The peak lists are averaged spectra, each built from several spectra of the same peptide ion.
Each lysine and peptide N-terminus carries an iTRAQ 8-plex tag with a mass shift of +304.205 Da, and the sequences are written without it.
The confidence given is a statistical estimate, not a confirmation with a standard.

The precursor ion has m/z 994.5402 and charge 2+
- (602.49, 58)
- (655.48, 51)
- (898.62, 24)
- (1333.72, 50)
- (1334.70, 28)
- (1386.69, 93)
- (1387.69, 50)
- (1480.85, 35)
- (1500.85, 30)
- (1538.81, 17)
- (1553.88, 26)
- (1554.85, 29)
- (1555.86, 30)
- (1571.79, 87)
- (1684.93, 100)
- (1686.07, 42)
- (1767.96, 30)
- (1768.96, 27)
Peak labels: 655.48 -> y3 | 898.62 -> y5 | 1386.69 -> y9 | 602.49 -> b3 | 1333.72 -> b9 | 1480.85 -> b10 | 1553.88 -> y11-NH3 | 1334.70 -> b9 13C | 1387.69 -> y9 13C | 1554.85 -> y11-NH3 13C
Best match: IAINENMNEFGK
Conf.: 0.90
Close rivals: none found
Modifications: only the fixed ones
Calculated monoisotopic mass: 1987.0658 Da
Cleavages seen: 4 of 11
Source protein: Acetyl-coenzyme A carboxylase carboxyl transferase subunit alpha, chloroplastic (CAC3, Q9LD43)
Residues: 377-388
Taxon: Arabidopsis thaliana
Order taken from the database: I1-I3, N4-M7, N8-E9, G11-K12

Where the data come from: Organism of origin: Arabidopsis thaliana. Ions fragmented via CID. Low-resolution MS/MS; allow 0.5 m/z on fragment masses.